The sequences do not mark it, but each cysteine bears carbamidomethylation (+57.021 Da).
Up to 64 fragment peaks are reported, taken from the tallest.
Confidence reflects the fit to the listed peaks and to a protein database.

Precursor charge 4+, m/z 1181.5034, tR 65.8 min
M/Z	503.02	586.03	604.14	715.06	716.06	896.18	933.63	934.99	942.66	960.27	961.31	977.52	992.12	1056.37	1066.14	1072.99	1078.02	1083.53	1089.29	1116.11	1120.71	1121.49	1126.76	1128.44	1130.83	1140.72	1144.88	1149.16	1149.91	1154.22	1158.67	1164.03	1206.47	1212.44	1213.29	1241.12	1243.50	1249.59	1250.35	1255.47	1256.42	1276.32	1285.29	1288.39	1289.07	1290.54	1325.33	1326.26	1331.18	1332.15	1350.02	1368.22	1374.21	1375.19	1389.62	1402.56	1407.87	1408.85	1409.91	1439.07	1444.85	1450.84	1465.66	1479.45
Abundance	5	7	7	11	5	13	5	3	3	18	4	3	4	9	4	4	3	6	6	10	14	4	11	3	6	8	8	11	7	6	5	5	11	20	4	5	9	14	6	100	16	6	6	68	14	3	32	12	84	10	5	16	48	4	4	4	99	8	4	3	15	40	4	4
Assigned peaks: y9+ 1140.72 | y16++ 992.12 | y17++ +E 1056.37 | y20++ +QEE 1249.59 | y21++ +A 1285.29 | y27+++ 1126.76 | y29+++ +EQ 1212.44 | y30+++ +E 1255.47 | y31+++ +V 1288.39 | y32+++ +Q 1331.18 | y33+++ +E 1374.21 | y34+++ +T 1407.87 | y35+++ +E 1450.84 | b4+ 503.02 | b5+ +T 604.14 | b8+ +EQV 960.27 | b9+ +E 1089.29 | y35-H2O+++ 1444.85 | b8+ iso1 961.31
Leading candidate: (+42.01)-SDEETEQVEEQYEEEEEAQEEEVQEEEEVQEEEKPRPK (fairly high)
Theoretical neutral mass: 4721.9748 Da
Precursor mass error: +2.1 ppm
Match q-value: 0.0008
Neutral mass: 4721.984 Da
Residues the ladder does not order: S1-E3, E10-Q11, Y12-E17, Q19-E21, V23-V29, Q30-K38

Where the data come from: Digestion was done with trypsin. Fragmentation = CID. MS2 resolution: low (0.5 m/z tolerance).